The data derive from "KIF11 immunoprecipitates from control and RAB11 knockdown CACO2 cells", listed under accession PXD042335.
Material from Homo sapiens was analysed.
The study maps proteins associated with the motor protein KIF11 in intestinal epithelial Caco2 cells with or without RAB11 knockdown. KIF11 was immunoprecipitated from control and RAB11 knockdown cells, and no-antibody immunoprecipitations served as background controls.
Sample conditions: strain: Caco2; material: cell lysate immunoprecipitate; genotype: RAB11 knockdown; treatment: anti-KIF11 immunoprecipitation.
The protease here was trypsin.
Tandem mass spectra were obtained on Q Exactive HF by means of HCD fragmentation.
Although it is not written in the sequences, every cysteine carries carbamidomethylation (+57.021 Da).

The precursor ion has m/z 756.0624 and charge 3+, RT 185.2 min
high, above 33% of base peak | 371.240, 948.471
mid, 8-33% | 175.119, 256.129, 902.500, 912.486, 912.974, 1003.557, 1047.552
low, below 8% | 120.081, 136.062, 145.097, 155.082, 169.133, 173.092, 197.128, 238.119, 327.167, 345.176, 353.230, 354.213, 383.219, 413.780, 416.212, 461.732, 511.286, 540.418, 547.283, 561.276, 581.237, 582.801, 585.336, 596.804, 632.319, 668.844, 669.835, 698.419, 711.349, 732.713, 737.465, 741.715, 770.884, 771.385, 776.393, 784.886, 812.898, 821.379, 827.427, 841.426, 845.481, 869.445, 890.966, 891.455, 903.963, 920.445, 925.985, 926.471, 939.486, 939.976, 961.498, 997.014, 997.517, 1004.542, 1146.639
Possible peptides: {"ATTAALLLEAQAATGFLVDPVR with a calcium ion in place of two protons (+37.947 Da); the site is not settled": 0.90}
Source protein: Plectin (PLEC, Q15149) | Location: 3519-3540 | Protein's organism: Homo sapiens | Neutral mass: 2265.165 Da
Annotation: 120.081 imm. F; 145.097 a2; 155.082 b2-H2O; 169.133 internal-PV-CO; 173.092 b2; 175.119 y1; 197.128 internal-PV; 256.129 b3-H2O; 327.167 b4-H2O; 345.176 b4; 353.230 y3-H2O; 354.213 y3-NH3; 371.240 y3; 416.212 b5; 511.286 b6-H2O; 585.336 y5; 698.419 y6; 737.465 b8-H2O; 812.898 y15^2; 845.481 y7; 869.445 y16^2; 902.500 y8; 925.985 y17^2; 961.498 y18^2; 997.014 y19^2; 1003.557 y9; 1047.552 y20^2